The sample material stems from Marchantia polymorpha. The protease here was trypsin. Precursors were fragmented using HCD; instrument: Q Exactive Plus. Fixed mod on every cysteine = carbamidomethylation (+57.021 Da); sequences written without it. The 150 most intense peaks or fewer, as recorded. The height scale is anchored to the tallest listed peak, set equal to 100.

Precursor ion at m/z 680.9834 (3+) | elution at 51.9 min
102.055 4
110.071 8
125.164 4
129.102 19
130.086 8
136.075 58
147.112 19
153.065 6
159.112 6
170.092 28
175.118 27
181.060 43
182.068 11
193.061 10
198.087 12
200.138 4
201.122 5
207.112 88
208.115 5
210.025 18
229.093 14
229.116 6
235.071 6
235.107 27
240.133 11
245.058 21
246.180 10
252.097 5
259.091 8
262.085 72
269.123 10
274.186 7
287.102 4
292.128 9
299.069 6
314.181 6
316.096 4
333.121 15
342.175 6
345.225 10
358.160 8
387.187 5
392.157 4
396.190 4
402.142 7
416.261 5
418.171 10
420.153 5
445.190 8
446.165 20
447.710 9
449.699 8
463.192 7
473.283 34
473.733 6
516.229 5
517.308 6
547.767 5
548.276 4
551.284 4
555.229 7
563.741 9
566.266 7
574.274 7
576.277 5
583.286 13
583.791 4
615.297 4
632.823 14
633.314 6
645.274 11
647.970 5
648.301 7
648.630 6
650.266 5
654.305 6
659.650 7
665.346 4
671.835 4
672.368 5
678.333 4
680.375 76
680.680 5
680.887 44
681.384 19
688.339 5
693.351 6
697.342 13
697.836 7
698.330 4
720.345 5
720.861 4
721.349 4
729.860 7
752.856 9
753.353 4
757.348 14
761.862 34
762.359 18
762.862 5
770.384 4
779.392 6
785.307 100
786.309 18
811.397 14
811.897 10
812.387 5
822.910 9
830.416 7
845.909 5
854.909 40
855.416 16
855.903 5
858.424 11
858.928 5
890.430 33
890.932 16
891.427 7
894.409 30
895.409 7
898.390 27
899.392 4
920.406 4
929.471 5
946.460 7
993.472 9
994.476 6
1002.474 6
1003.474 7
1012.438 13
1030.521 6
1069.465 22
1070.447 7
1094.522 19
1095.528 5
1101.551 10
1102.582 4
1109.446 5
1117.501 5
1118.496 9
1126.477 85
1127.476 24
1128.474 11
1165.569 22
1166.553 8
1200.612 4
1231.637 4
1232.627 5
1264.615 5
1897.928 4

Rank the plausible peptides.
1. NM(+15.99)ASVEEVATVHNM(+15.99)SYVK 99%

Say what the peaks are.
147.11 -> y1 | 246.18 -> y2 | 757.35 -> y6 | 894.41 -> y7 | 447.71 -> y7++ | 993.47 -> y8 | 1094.52 -> y9 | 547.77 -> y9++ | 1165.57 -> y10 | 583.29 -> y10++ | 632.82 -> y11++ | 697.34 -> y12++ | 761.86 -> y13++ | 811.40 -> y14++ | 854.91 -> y15++ | 890.43 -> y16++ | 262.09 -> b2 | 333.12 -> b3 | 420.15 -> b4 | 898.39 -> b16++ | 129.10 -> y1-H2O | 130.09 -> y1-NH3 | 693.35 -> y6-CH4SO | 830.42 -> y7-CH4SO | 1030.52 -> y9-CH4SO | 551.28 -> y10-CH4SO++ | 574.27 -> y10-H2O++ | 688.34 -> y12-H2O++ | 729.86 -> y13-CH4SO++ | 752.86 -> y13-H2O++ | 779.39 -> y14-CH4SO++ | 822.91 -> y15-CH4SO++ | 845.91 -> y15-H2O++ | 198.09 -> b2-CH4SO | 245.06 -> b2-NH3 | 269.12 -> b3-CH4SO | 316.10 -> b3-NH3 | 402.14 -> b4-H2O | 392.16 -> a4 | 659.65 -> prec-CH4SO+++ | 358.16 -> internal VEE | 387.19 -> internal ASVE | 445.19 -> internal SVEE | 102.06 -> imm E | 110.07 -> imm H | 136.08 -> imm Y | 583.79 -> y10++ isotope | 753.35 -> y13-H2O++ isotope | 762.36 -> y13++ isotope | 762.86 -> y13++ 2nd isotope | 811.90 -> y14++ isotope | 855.42 -> y15++ isotope | 890.93 -> y16++ isotope | 891.43 -> y16++ 2nd isotope | 895.41 -> y7 isotope | 994.48 -> y8 isotope | 1095.53 -> y9 isotope

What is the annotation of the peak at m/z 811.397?
Assignment for m/z 811.397: y14++, i.e. the last 14 residues (VEEVATVHNMSYVK), charge 2+.

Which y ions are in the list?
y1, y2, y6, y7, y8, y9, y10, y11, y12, y13, y14, y15 and y16.

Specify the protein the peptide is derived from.
Histone deacetylase domain-containing protein (Mp_1g01300, A0AAF6AKA0), residues 154 to 171 (shared; other genes: 1).

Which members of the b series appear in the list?
b2, b3, b4 and b16.